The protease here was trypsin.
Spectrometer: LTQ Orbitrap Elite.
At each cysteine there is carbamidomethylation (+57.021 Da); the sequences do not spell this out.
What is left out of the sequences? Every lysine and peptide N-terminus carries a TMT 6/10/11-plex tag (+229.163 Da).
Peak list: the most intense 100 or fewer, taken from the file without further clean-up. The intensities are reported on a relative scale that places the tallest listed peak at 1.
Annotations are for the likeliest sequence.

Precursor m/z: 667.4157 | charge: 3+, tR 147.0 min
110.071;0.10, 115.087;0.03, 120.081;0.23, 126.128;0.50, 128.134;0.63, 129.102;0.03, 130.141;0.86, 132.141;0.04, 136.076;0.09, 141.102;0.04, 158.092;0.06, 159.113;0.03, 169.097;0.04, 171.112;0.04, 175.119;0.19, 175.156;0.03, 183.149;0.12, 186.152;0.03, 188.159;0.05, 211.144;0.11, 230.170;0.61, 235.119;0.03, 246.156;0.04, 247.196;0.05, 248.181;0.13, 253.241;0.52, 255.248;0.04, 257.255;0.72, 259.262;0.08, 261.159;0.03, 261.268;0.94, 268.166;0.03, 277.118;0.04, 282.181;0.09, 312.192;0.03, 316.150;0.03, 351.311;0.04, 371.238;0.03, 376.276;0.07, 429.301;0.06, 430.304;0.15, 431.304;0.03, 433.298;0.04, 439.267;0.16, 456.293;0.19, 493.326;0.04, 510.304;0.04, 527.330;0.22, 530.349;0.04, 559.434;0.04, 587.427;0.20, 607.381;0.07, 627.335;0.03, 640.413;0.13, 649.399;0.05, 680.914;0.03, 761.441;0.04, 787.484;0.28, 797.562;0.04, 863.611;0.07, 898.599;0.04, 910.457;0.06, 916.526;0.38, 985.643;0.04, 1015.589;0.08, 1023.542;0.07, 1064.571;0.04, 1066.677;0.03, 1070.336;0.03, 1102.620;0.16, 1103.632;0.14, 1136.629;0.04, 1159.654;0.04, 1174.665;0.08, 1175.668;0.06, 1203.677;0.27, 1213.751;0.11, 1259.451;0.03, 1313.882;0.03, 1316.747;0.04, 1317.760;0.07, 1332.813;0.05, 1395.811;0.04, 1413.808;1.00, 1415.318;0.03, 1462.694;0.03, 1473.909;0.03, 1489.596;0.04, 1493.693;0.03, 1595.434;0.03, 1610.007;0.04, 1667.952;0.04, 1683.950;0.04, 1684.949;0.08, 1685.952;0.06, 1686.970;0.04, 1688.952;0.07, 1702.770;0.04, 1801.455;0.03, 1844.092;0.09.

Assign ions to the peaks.
1413.808 y13
130.141 reporter ion
128.134 reporter ion
230.170 cleaved tag
126.128 reporter ion
916.526 y8
787.484 y7
1203.677 y11
120.081 F immonium
527.330 y5
587.427 b1
175.119 y1
456.293 y4
439.267 y4-NH3
1102.620 y10
1103.632 y10 isotope
640.413 y6
183.149 internal PL-CO
211.144 internal PL
1213.751 b7
282.181 internal IAP
1015.589 y9
607.381 b7++
1317.760 y12 isotope
158.092 y1-NH3
277.118 internal EF
985.643 b5
1316.747 y12
559.434 a1
169.097 internal AP
1395.811 y13-H2O
510.304 y5-NH3
141.102 internal AP-CO
493.326 b5++
898.599 b4
246.156 y2
797.562 b3
1473.909 b9
680.914 b8++
261.159 internal FI
312.192 y6-NH3++
627.335 internal PLTSVE
316.150 internal SVE

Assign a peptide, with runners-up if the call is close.
  KPLTSVEFIAPLAR (prob. 0.99)